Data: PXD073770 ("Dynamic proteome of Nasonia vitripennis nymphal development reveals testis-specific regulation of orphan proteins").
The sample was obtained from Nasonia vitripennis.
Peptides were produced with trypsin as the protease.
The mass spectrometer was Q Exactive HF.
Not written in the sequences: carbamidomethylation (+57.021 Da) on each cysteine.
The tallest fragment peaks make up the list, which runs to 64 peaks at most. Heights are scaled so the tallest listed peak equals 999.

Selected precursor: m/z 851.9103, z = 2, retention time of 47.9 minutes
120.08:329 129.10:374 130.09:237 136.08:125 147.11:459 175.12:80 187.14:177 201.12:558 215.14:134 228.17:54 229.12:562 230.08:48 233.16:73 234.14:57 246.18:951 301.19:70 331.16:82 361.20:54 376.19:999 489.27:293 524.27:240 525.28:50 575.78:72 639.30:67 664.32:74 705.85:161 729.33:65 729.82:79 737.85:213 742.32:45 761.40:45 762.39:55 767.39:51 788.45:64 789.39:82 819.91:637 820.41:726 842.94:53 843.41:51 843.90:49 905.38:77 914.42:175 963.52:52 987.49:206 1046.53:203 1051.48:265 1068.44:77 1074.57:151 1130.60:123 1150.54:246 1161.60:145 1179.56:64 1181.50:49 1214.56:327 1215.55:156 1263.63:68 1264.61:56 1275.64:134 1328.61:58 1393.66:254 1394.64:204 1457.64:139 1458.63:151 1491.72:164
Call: DIFIYHM[+15.9949]KDYDVK
Chance of being right: 99%
Alternative assignments: n/a
Chemical formula: C79H115N17O23S | Theoretical neutral mass: 1701.8072 Da | Explained intensity: 72% | Cleavages seen: 11 of 12 | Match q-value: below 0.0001 | Precursor neutral mass: 1701.806 Da
Peak annotations: 147.11 y1+ +K; 246.18 y2+ +V; 361.20 y3+ +D; 524.27 y4+ +Y; 639.30 y5+ +D; 767.39 y6+ +K; 914.42 y7+ +M[+15.9949]; 1051.48 y8+ +H; 1214.56 y9+ +Y; 664.32 y10++ +I; 737.85 y11++ +F; 229.12 b2+ +DI; 376.19 b3+ +F; 489.27 b4+ +I; 789.39 b6+ +YH; 1179.56 b9+ +M[+15.9949]KD; 1457.64 b11+ +YD; 729.33 b11++; 129.10 y1-H2O+; 130.09 y1-NH3+; 228.17 y2-H2O+; 987.49 y8-CH4SO+; 1263.63 y10-CH4SO+; 1046.53 b8-H2O+; 201.12 a2+; 761.40 a6+; 819.91 precursor-CH4SO++; 843.41 precursor-NH3++; 120.08 imm. F; 136.08 imm. Y; 820.41 precursor-CH4SO++ iso1